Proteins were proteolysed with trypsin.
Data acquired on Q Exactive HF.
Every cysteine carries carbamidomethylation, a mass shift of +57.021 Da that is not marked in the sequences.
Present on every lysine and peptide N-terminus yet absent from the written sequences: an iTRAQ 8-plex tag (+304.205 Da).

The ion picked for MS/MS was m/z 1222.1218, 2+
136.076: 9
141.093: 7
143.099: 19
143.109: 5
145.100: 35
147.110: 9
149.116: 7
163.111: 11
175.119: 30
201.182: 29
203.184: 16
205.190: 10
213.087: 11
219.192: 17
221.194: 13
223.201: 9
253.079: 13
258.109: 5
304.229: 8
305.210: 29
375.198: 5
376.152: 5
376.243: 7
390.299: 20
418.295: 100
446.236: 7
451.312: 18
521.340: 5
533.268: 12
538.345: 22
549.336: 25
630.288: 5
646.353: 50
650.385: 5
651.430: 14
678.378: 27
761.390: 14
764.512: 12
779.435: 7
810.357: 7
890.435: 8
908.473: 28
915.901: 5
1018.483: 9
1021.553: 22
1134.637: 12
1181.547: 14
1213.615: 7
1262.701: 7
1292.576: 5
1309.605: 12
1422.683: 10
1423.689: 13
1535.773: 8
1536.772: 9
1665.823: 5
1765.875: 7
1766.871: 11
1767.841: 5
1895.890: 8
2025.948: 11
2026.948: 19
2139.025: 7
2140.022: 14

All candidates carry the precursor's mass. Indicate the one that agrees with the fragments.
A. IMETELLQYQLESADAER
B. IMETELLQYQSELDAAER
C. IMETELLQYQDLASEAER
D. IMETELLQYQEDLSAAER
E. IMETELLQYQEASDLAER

Answer: D
Matching the b and y ions to the spectrum gives 18 for A, 19 for B, 18 for C, 22 for D and 19 for E.

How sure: 0.99
Fragment assignments: 418.295 [b1], 646.353 [y6], 175.119 [y1], 908.473 [b5], 678.378 [b3], 549.336 [b2], 1021.553 [b6], 390.299 [a1], 2026.948 [y17 13C], 1181.547 [y10], 761.390 [y7], 1423.689 [y12 13C], 1134.637 [b7], 1309.605 [y11], 533.268 [y5], 2025.948 [y17], 1766.871 [y15 13C], 1422.683 [y12], 1536.772 [y13 13C], 136.076 [imm(Y)], 1018.483 [y9], 890.435 [y8], 1535.773 [y13], 1262.701 [b8], 446.236 [y4], 1213.615 [precursor-NH3²⁺], 1765.875 [y15], 779.435 [b4], 375.198 [y3], 1665.823 [b11-NH3], 1292.576 [y11-NH3], 521.340 [a2], 650.385 [a3], 258.109 [internal QE]